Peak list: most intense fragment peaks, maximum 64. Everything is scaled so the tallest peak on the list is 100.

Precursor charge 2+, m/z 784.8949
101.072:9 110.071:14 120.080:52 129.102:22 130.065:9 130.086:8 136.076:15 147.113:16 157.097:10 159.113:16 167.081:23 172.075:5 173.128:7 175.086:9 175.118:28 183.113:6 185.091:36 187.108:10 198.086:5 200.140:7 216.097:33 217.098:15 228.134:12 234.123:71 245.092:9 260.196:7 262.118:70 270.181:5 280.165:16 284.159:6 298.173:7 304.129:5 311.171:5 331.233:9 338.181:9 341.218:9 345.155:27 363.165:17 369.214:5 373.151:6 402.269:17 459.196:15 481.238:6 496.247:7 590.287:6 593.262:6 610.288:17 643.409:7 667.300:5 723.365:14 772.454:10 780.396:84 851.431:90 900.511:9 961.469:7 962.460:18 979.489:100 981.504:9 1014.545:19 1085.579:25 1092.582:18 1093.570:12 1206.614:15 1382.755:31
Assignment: NFTNIQSGLNAAYR
Probability: 99%
Alternatives: none found
Mods: none | Elemental formula: C68H105N21O22 | Mass error: +0.6 ppm | Backbone bonds with an ion: 7 of 13 | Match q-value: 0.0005 | Stretches of unproven order: N1-F2, S7-A12
Fragment annotation:
y1+ +R	175.12
y2+ +Y	338.18
y8+	851.43
y9+ +Q	979.49
y10+ +I	1092.58
y11+ +N	1206.61
b2+ +NF	262.12
b3+ +T	363.17
b5+ +NI	590.29
y9-H2O+	961.47
y9-NH3+	962.46
y9-H2O++	481.24
b2-NH3+	245.09
b3-H2O+	345.16
b4-H2O+	459.20
a2+	234.12
internal-TN-H2O	198.09
internal-NI-CO	200.14
internal-TN	216.10
internal-NI	228.13
imm Q	101.07
imm F	120.08
imm Y	136.08

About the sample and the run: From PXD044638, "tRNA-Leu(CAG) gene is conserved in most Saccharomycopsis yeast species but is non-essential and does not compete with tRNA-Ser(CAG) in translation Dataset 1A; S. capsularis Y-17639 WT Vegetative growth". The biological material was derived from Saccharomycopsis capsularis. Experimental condition: strain: NRRL Y-17639; genotype: wild type; material: cells; medium: YPD agar; time: vegetative growth, 3 days. The enzyme used for digestion was trypsin. MS instrument: Q Exactive. These are deconvoluted peaks, so an ion of higher charge, the precursor included, can appear at its 1+ m/z.